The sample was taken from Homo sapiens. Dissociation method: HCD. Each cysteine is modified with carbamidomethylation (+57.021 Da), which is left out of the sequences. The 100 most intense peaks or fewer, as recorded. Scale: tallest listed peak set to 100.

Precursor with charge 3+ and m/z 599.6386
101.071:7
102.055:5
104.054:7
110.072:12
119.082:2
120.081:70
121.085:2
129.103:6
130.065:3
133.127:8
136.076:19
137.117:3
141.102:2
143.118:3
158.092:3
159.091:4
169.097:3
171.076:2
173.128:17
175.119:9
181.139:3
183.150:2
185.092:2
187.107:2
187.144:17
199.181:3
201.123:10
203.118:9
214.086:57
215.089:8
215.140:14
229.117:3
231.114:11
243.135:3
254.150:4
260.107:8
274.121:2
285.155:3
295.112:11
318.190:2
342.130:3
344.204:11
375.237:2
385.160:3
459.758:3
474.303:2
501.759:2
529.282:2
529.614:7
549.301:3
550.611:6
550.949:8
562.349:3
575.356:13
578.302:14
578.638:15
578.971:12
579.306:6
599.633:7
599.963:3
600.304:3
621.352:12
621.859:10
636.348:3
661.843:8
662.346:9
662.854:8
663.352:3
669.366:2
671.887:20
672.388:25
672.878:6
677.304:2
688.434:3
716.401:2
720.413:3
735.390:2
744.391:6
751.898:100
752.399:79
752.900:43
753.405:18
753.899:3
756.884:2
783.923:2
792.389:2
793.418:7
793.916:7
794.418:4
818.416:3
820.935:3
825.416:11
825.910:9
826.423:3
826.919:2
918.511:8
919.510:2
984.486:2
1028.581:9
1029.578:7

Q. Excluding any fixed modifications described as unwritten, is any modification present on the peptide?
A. Reportable modification: yes; oxidation on M2.

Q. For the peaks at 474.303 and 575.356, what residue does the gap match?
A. A difference of 101.053 is observed; it matches threonine (T), residue mass 101.048.

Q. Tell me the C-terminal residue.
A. Arginine, R.

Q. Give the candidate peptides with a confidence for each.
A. FM[Oxidation]CTGRPGWLTVSLR [confident]

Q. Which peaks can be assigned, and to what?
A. 104.054 (imm(M)) | 120.081 (imm(F)) | 121.085 (imm(F) M+1) | 158.092 (y1-NH3) | 159.091 (imm(W)) | 175.119 (y1) | 231.114 (b2-CH4SO) | 295.112 (b2) | 375.237 (y3) | 385.160 (b6++) | 474.303 (y4) | 550.611 (y14+++) | 550.949 (y14+++ M+1) | 575.356 (y5) | 578.302 (precursor-CH4SO+++) | 578.638 (precursor-CH4SO+++ M+1) | 578.971 (precursor-CH4SO+++ M+2) | 579.306 (precursor-CH4SO+++ M+3) | 599.633 (precursor+++) | 599.963 (precursor+++ M+1) | 621.352 (y11++) | 621.859 (y11++ M+1) | 671.887 (y12++) | 672.388 (y12++ M+1) | 688.434 (y6) | 751.898 (y13++) | 752.399 (y13++ M+1) | 752.900 (y13++ M+2) | 753.405 (y13++ M+3) | 793.418 (y14-CH4SO++) | 793.916 (y14-CH4SO++ M+1) | 794.418 (y14-CH4SO++ M+2) | 825.416 (y14++) | 1028.581 (y9) | 1029.578 (y9 M+1)